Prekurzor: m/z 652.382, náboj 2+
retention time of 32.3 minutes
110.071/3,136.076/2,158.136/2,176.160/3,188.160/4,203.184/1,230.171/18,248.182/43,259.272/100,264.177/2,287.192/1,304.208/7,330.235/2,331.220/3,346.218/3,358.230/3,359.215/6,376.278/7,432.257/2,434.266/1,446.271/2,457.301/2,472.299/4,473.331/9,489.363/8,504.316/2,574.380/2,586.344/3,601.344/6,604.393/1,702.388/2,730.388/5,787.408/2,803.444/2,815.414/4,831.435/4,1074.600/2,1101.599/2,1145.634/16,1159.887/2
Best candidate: [+229.1629]-ELEETPK[+229.1629]
Chance of being right: 0.90
Not ruled out: none
Chemical formula: C52[13C]8H100N10[15N]2O19
Explained intensity: 23%
Bonds covered: 6 of 6
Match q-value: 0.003
Protein: Small ribosomal subunit protein bS1 homolog (ypfD, P38494)
Position in protein: 343-349
Organism: Bacillus subtilis
Assignments: whole tag 230.171 | a1 331.220 | b1 359.215 | y1 376.278 | b2 472.299 | y2 473.331 | y3 574.380 | b3 601.344 | a4 702.388 | b4 730.388 | a5 803.444 | b5 831.435

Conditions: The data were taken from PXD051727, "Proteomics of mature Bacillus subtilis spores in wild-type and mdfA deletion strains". The sample under study is from Bacillus subtilis PY79. Sample conditions: strain: PY79; material: mature spores; extract: high pH reversed-phase peptide fraction; fraction: 8. Protein cleavage by trypsin. The measurements were made on Orbitrap Fusion.